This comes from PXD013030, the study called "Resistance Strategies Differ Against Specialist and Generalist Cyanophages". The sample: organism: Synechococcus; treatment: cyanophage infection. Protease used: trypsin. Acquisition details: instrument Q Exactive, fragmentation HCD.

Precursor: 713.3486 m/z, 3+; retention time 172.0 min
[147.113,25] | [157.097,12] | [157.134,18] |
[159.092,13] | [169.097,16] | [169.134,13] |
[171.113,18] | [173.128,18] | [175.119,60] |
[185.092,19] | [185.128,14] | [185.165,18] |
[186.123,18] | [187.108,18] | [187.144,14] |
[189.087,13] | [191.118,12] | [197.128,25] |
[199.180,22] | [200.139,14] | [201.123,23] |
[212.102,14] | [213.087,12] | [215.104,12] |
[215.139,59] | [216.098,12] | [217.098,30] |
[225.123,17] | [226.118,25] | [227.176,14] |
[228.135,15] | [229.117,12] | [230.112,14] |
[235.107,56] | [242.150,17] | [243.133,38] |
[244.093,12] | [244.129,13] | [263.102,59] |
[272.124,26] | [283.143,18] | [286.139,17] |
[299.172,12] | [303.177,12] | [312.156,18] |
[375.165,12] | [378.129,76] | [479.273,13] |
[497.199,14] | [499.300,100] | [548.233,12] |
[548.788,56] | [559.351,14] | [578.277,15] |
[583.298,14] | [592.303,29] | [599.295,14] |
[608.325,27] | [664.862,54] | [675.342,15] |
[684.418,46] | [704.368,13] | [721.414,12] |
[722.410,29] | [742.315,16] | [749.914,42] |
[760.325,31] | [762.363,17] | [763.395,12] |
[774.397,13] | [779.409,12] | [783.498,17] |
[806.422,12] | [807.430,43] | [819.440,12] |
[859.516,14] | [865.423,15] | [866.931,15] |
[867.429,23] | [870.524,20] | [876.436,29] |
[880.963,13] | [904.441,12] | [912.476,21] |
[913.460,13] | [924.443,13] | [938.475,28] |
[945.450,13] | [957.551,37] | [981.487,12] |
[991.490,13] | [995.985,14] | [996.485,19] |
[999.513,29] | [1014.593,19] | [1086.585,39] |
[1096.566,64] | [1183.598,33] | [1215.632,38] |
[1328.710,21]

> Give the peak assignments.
[(499.300, "y4+"), (378.129, "b3+"), (175.119, "y1+"), (263.102, "b2+"), (235.107, "a2+"), (664.862, "y11++"), (684.418, "y5+"), (807.430, "y14++"), (749.914, "y13++"), (1086.585, "y9+"), (1215.632, "y10+"), (957.551, "y8+"), (938.475, "y16++"), (608.325, "y10++"), (1328.710, "y11+"), (870.524, "y7+"), (996.485, "y17++ isotope"), (286.139, "internal DGL"), (783.498, "y6+"), (995.985, "y17++"), (479.273, "y8++"), (880.963, "y15++"), (721.414, "y12++"), (303.177, "y2+")]

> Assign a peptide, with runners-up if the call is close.
FDDFDGLLEESSVK[+57.0215]PVQR (confidence 90%)

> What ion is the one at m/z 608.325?
The ion observed at m/z 608.325 is y10++. It represents the last 10 residues (EESSVKPVQR), charge 2+.

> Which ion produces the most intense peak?
It is y4+ at m/z 499.300: the last 4 residues (PVQR), charge 1+.

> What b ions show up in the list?
b2 and b3.

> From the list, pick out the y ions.
y1, y2, y4, y5, y6, y7, y8, y9, y10, y11, y12, y13, y14, y15, y16 and y17.